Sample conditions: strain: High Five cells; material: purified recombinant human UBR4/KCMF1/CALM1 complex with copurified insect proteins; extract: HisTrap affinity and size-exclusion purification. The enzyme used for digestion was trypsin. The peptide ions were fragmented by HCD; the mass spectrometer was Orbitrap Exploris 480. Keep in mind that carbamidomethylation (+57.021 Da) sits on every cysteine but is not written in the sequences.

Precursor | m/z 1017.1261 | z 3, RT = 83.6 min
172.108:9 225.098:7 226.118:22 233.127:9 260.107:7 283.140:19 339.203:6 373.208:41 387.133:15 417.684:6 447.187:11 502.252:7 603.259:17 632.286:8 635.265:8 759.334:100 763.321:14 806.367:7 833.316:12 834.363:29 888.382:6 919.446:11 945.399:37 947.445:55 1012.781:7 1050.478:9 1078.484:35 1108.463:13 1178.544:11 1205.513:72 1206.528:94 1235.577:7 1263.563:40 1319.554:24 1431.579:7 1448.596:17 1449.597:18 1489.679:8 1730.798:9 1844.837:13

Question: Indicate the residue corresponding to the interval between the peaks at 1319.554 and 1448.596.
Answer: Difference 129.042, in line with glutamate (E) (residue mass 129.043).

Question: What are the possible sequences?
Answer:
1. SRMEMQALMQGPQIENPYGEPCEPEK, probability 0.99

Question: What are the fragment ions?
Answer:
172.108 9 ?
225.098 7 ?
226.118 22 PQ internal
233.127 9 ?
260.107 7 MQ internal
283.140 19 QGP internal
339.203 6 PQI internal
373.208 41 y3
387.133 15 EPC internal
417.684 6 b7++
447.187 11 PYGE internal
502.252 7 y4
603.259 17 y10++
632.286 8 b11++
635.265 8 b5
759.334 100 y6
763.321 14 b6
806.367 7 a7
833.316 12 ?
834.363 29 b7
888.382 6 y7
919.446 11 a8
945.399 37 y8
947.445 55 b8
1012.781 7 ?
1050.478 9 ?
1078.484 35 b9
1108.463 13 y9
1178.544 11 a10
1205.513 72 y10
1206.528 94 b10
1235.577 7 ?
1263.563 40 b11
1319.554 24 y11
1431.579 7 y12-NH3
1448.596 17 y12
1449.597 18 y12 iso1
1489.679 8 ?
1730.798 9 b15
1844.837 13 b16

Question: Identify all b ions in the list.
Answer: b5, b6, b7, b8, b9, b10, b11, b15 and b16.

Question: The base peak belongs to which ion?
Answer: m/z 759.334 represents y6, namely the last 6 residues (PCEPEK), charge 1+.

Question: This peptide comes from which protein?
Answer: Cleavage stimulation factor subunit 2 isoform X1 (LOC113505766, A0A7E5WU60), residues 99 to 124.